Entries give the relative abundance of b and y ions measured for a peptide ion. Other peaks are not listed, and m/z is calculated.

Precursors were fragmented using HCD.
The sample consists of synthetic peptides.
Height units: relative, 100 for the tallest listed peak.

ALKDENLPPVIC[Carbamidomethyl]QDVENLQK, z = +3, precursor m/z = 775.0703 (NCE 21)
147.113 6 y1
185.128 1 b2
275.171 6 y2
388.255 3 y3
392.714 2 b7^2
441.240 7 b8^2
487.251 3 y8^2
489.766 7 b9^2
502.298 7 y4
539.301 14 b10^2
557.293 1 b5
567.266 17 y9^2
595.843 10 b11^2
623.808 18 y10^2
631.341 10 y5
671.336 3 b6
675.858 6 b12^2
721.869 6 y12^2
730.409 6 y6
739.887 4 b13^2
770.395 100 y13^2
784.420 51 b7
797.401 4 b14^2
826.937 3 y14^2
845.436 13 y7
846.935 4 b15^2
881.473 3 b8
911.456 2 b16^2
968.478 1 b17^2
973.495 12 y8
1025.020 3 b18^2
1077.594 16 b10
1089.049 3 b19^2
1133.526 17 y9
1190.678 7 b11
1246.610 10 y10
1350.709 1 b12
1442.731 3 y12

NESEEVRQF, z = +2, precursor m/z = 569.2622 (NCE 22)
166.086 4 y1
244.093 66 b2
294.145 5 y2
331.125 7 b3
447.719 3 y7^2
450.246 25 y3
460.167 5 b4
486.723 11 b8^2
512.241 5 y8^2
549.314 17 y4
589.210 8 b5
678.357 21 y5
688.278 6 b6
807.400 23 y6
844.380 8 b7
894.432 100 y7
972.438 3 b8
1023.474 1 y8

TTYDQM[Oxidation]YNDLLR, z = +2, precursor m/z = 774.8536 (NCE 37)
175.119 50 y1
203.103 54 b2
288.203 29 y2
366.166 2 b3
401.287 88 y3
470.731 1 y7^2
481.193 7 b4
516.314 32 y4
534.761 2 y8^2
609.251 1 b5
630.357 55 y5
793.420 100 y6
940.456 22 y7
1068.514 11 y8
1183.541 16 y9
1346.604 5 y10

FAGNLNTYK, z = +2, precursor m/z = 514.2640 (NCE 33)
147.113 23 y1
219.113 35 b2
276.134 6 b3
310.176 18 y2
390.177 3 b4
411.224 25 y3
525.267 29 y4
617.304 2 b6
638.351 17 y5
752.394 12 y6
809.415 100 y7
880.452 58 y8

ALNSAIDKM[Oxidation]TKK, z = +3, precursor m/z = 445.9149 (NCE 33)
147.113 39 y1
185.128 48 b2
275.208 13 y2
299.171 4 b3
326.197 6 y5^2
376.255 16 y3
383.710 8 y6^2
386.203 12 b4
440.252 27 y7^2
475.771 36 y8^2
519.287 63 y9^2
523.291 21 y4
576.308 100 y10^2
632.850 18 y11^2
651.386 30 y5
766.413 54 y6
879.497 37 y7
950.534 20 y8
1037.566 8 y9

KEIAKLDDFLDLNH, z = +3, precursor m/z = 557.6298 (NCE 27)
156.077 85 y1
258.145 9 b2
270.120 21 y2
306.161 6 y5^2
342.226 6 b6^2
371.229 12 b3
379.695 3 y6^2
383.204 30 y3
399.740 33 b7^2
442.266 15 b4
457.253 36 b8^2
498.231 70 y4
530.787 21 b9^2
551.264 3 y9^2
570.361 15 b5
587.329 15 b10^2
611.315 55 y5
615.312 18 y10^2
644.843 48 b11^2
650.830 30 y11^2
683.445 6 b6
701.385 12 b12^2
707.372 64 y12^2
758.383 45 y6
771.894 100 y13^2
798.472 6 b7
873.410 24 y7
913.499 6 b8
988.437 18 y8
1060.567 6 b9
1101.521 9 y9

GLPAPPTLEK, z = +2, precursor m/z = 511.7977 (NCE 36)
147.113 5 y1
171.113 5 b2
268.166 5 b3
276.155 2 y2
294.174 3 y5^2
342.700 69 y6^2
389.239 2 y3
426.745 9 y8^2
490.287 3 y4
587.340 22 y5
684.393 100 y6
755.430 12 y7
852.483 7 y8

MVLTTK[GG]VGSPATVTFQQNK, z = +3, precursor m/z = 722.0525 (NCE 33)
147.113 16 y1
231.116 86 b2
261.156 24 y2
344.200 20 b3
383.198 10 y6^2
389.214 10 y3
432.732 4 y7^2
445.248 14 b4
517.273 23 y4
567.301 14 y10^2
664.341 39 y5
765.389 100 y6
788.433 5 b6
860.455 7 y15^2
864.457 31 y7
965.505 42 y8
1031.555 9 b9
1036.542 17 y9
1133.595 49 y10
1220.627 9 y11
1277.648 47 y12
1376.717 18 y13

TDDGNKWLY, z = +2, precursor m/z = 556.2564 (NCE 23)
182.081 100 y1
217.082 36 b2
295.165 22 y2
332.109 10 b3
389.130 2 b4
409.177 13 b7^2
465.719 23 b8^2
481.245 3 y3
503.173 5 b5
609.340 5 y4
631.268 11 b6
723.382 3 y5
780.404 13 y6
817.348 49 b7
895.431 44 y7
930.432 98 b8
1010.458 6 y8

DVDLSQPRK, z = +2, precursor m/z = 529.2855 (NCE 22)
147.113 6 y1
215.103 54 b2
303.214 1 y2
308.182 2 y5^2
330.130 79 b3
364.724 46 y6^2
400.267 50 y3
422.238 100 y7^2
443.214 25 b4
456.233 2 b8^2
471.772 73 y8^2
528.325 32 y4
615.357 94 y5
658.304 6 b6
728.441 35 y6
843.468 85 y7
911.458 8 b8

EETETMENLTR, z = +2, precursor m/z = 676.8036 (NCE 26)
175.119 18 y1
259.092 27 b2
276.167 24 y2
360.140 9 b3
389.251 12 y3
503.294 30 y4
547.761 9 y9^2
632.336 64 y5
763.377 64 y6
864.424 100 y7
993.467 39 y8
1094.515 58 y9

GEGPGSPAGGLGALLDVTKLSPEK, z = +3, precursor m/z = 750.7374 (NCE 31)
147.113 11 y1
187.071 12 b2
187.108 4 y3^2
244.093 7 b3
276.155 2 y2
341.146 3 b4
351.213 1 y6^2
373.208 30 y3
398.167 2 b5
401.737 2 y7^2
451.271 4 y8^2
460.240 18 y4
485.199 15 b6
508.785 3 y9^2
565.327 7 y10^2
573.324 13 y5
621.869 4 y11^2
653.289 2 b8
657.387 3 y12^2
685.898 6 y13^2
701.419 10 y6
742.440 3 y14^2
770.951 3 y15^2
799.462 20 y16^2
802.467 19 y7
834.980 11 y17^2
839.444 1 b19^2
883.507 100 y18^2
901.535 11 y8
927.023 11 y19^2
955.533 10 y20^2
1004.060 6 y21^2
1008.474 4 b13
1016.562 27 y9
1032.570 6 y22^2
1129.646 22 y10
1242.730 12 y11
1313.767 4 y12
1370.789 13 y13
1483.873 2 y14
1540.895 2 y15
1597.916 2 y16

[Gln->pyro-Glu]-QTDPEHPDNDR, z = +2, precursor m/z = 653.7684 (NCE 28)
175.119 15 y1
290.146 1 y2
377.167 29 y6^2
404.189 13 y3
425.167 5 b4
441.689 1 y7^2
490.215 93 y8^2
519.216 3 y4
547.729 4 y9^2
554.209 2 b5
616.269 100 y5
691.268 35 b6
753.327 13 y6
882.370 2 y7
903.348 4 b8
979.423 1 y8
1132.418 5 b10

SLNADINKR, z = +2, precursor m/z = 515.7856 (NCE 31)
175.119 14 y1
201.123 44 b2
303.214 3 y2
315.166 18 b3
323.188 3 y5^2
358.706 12 y6^2
386.203 6 b4
415.728 93 y7^2
417.257 13 y3
472.270 22 y8^2
501.230 5 b5
530.341 28 y4
645.368 45 y5
716.405 45 y6
830.448 100 y7